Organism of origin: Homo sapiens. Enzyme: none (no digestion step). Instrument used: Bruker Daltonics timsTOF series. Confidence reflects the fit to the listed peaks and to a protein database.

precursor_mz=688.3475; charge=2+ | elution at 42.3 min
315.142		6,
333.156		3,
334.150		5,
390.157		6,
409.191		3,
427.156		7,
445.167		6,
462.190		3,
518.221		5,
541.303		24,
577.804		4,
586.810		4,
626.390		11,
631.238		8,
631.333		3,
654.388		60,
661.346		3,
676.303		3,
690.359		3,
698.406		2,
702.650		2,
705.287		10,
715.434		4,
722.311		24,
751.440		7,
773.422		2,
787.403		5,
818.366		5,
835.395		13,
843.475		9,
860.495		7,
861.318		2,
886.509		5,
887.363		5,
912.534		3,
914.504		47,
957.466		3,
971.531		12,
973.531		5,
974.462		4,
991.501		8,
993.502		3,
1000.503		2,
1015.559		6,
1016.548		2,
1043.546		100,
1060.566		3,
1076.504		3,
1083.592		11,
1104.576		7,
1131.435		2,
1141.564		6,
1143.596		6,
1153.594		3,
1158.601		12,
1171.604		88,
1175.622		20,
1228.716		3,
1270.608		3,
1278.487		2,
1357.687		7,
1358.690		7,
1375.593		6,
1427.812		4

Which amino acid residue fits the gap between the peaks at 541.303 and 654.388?
A gap of 113.085 fits leucine or isoleucine (L/I), residue mass 113.084.

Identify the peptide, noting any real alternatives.
AEALRLPYEQW
ID confidence: 99%

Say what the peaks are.
315.142 [y(2)-H2O]; 333.156 [y(2)]; 445.167 [y(3)-NH3]; 462.190 [y(3)]; 518.221 [internal PYEQ]; 541.303 [b(5)]; 626.390 [a(6)]; 654.388 [b(6)]; 705.287 [y(5)-NH3]; 722.311 [y(5)]; 751.440 [b(7)]; 818.366 [y(6)-NH3]; 835.395 [y(6)]; 886.509 [a(8)]; 914.504 [b(8)]; 974.462 [y(7)-NH3]; 991.501 [y(7)]; 1015.559 [a(9)]; 1016.548 [a(9) isotope]; 1043.546 [b(9)]; 1104.576 [y(8)]; 1143.596 [a(10)]; 1153.594 [b(10)-H2O]; 1158.601 [y(9)-NH3]; 1171.604 [b(10)]; 1175.622 [y(9)]

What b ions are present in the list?
b5, b6, b7, b8, b9 and b10.

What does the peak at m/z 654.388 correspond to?
The ion at m/z 654.388 is b(6), corresponding to the first 6 residues (AEALRL), charge 1+.

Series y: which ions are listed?
y2, y3, y5, y6, y7, y8 and y9.